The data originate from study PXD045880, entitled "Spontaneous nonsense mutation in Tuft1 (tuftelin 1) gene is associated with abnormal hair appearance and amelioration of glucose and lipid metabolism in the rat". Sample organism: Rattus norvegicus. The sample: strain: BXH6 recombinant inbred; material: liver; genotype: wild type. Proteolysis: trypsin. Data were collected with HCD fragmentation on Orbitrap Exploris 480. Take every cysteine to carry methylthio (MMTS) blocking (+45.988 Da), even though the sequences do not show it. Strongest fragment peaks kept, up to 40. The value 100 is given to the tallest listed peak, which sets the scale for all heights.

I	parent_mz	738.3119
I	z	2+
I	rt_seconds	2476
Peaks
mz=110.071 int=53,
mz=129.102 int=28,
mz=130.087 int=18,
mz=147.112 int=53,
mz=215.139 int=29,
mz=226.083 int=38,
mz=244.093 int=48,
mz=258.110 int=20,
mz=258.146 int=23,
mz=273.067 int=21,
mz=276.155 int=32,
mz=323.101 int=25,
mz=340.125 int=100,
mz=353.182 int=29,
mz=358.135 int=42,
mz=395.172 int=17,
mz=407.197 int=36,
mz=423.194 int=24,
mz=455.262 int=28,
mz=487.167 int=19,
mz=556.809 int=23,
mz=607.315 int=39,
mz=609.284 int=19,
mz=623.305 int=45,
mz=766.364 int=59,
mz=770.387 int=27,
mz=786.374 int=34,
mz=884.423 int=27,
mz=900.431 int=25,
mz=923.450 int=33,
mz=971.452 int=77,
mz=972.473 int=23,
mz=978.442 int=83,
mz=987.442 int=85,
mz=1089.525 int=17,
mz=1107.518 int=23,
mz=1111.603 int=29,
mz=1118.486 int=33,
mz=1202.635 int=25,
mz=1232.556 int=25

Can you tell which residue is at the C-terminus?
Lysine [K].

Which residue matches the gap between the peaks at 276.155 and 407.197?
Taking the difference yields 131.042, in agreement with methionine (M), residue mass 131.040.

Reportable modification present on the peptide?
Yep: oxidation on M4.

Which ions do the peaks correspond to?
y1 +K	147.112
y2 +E	276.155
y3 +M	407.197
y5 +SL	607.315
y6 +Y	770.387
y7 +N	884.423
y8 +S	971.452
y9 +M[Oxidation]	1118.486
b2 +EN	244.093
b3 +N	358.135
y1-H2O	129.102
y1-NH3	130.087
y2-H2O	258.146
b2-H2O	226.083
b3-H2O	340.125
b4-H2O	487.167

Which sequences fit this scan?
  ENNM[Oxidation]SNYSLMEK 0.98

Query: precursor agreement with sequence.
Calculation gives m/z 738.3107, hence an error of +1.6 ppm.

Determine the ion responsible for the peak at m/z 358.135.
m/z 358.135 = b3; the first 3 residues (ENN), charge 1+.

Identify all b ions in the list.
b2 and b3.